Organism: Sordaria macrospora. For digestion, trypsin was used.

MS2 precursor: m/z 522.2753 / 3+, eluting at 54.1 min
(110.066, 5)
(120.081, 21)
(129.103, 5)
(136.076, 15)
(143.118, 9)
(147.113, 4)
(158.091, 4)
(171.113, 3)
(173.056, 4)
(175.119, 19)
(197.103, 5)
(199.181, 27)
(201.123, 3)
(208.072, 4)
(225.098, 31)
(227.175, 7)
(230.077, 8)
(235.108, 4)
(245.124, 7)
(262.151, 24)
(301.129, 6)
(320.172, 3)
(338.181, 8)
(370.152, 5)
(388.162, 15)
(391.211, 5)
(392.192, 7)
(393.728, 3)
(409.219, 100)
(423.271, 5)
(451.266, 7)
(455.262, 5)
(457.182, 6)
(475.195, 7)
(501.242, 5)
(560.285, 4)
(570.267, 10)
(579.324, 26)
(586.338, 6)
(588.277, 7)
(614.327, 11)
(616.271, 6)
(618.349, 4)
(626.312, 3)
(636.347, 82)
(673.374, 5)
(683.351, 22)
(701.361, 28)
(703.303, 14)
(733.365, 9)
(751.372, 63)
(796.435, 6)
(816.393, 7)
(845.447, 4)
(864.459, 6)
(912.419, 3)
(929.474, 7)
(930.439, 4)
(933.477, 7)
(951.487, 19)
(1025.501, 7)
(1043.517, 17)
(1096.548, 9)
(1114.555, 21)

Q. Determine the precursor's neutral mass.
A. 1563.804 Da, the result of (m/z minus 1.00728) times 3.

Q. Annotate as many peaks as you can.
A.
  120.081 Imm-F
  136.076 Imm-Y
  143.118 internal GL-CO
  158.091 y1-NH3
  171.113 internal GL
  173.056 internal DG
  175.119 y1
  197.103 internal SH-CO
  199.181 a2
  201.123 internal LS
  225.098 internal SH
  227.175 b2
  230.077 internal DGG
  235.108 internal FS
  245.124 y2-NH3
  262.151 y2
  301.129 internal HY
  320.172 internal LSH-H2O
  338.181 internal LSH
  370.152 internal SHY-H2O
  388.162 internal SHY
  391.211 y3-H2O
  392.192 y3-NH3
  409.219 y3
  423.271 a4
  451.266 b4
  475.195 internal SHYS
  501.242 internal LSHY
  579.324 y5
  586.338 a5
  614.327 b5
  626.312 y11++
  636.347 y6
  683.351 b6-H2O
  701.361 b6
  733.365 y7-H2O
  751.372 y7
  796.435 b7-H2O
  864.459 y8
  929.474 b8
  933.477 y9-H2O
  951.487 y9
  1025.501 b10-H2O
  1043.517 b10
  1096.548 y10-H2O
  1114.555 y10

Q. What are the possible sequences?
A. LLSHYSIDGGLFSR
Confidence: 0.99